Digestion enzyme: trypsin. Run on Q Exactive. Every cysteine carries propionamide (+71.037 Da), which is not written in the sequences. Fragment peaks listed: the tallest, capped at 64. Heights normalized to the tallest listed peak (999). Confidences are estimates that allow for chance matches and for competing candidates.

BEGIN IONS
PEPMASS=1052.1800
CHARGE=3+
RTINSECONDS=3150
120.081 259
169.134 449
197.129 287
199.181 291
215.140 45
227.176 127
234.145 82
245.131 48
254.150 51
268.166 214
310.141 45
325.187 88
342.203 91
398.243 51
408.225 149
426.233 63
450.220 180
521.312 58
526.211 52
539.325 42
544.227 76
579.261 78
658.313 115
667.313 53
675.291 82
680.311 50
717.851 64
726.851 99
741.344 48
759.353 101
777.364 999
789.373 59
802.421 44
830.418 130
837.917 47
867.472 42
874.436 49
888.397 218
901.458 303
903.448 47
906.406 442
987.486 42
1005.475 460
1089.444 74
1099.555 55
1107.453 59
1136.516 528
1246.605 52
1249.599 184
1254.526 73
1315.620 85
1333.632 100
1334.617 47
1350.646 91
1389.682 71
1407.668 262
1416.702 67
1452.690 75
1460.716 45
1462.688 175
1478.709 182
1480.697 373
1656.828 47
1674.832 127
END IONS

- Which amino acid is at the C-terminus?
  Lysine (K)

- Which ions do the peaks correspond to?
  m/z 777.36: y_7
m/z 1136.52: y_10
m/z 1005.48: y_9
m/z 169.13: internal PV-CO
m/z 906.41: y_8
m/z 1480.70: b_13
m/z 901.46: b_8
m/z 199.18: a_2
m/z 197.13: internal PV
m/z 1407.67: y_13
m/z 120.08: immonium F
m/z 888.40: y_8-H2O
m/z 268.17: internal PVA
m/z 1249.60: y_11
m/z 1478.71: y_14
m/z 450.22: y_4
m/z 1462.69: b_13-H2O
m/z 830.42: b_7
m/z 227.18: b_2
m/z 1674.83: y_16
m/z 658.31: b_12-H2O++
m/z 759.35: y_7-H2O
m/z 1333.63: b_12
m/z 342.20: b_3
m/z 1350.65: y_12
m/z 325.19: internal PVAG
m/z 1315.62: b_12-H2O
m/z 234.15: y_2
m/z 579.26: y_5
m/z 544.23: internal PTESE
m/z 1416.70: b_13-CH4SO
m/z 426.23: internal PVAGT
m/z 789.37: b_14++
m/z 1099.56: b_10
m/z 667.31: b_12++
m/z 1246.61: b_11
m/z 680.31: y_6
m/z 874.44: b_16++
m/z 245.13: internal FP
m/z 1656.83: y_16-H2O
m/z 837.92: y_16++
m/z 215.14: internal TL
m/z 802.42: a_7

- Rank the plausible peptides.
  LIDFGFHAPTM[Oxidation]SFPVAGTLMVEPTESESK [0.99]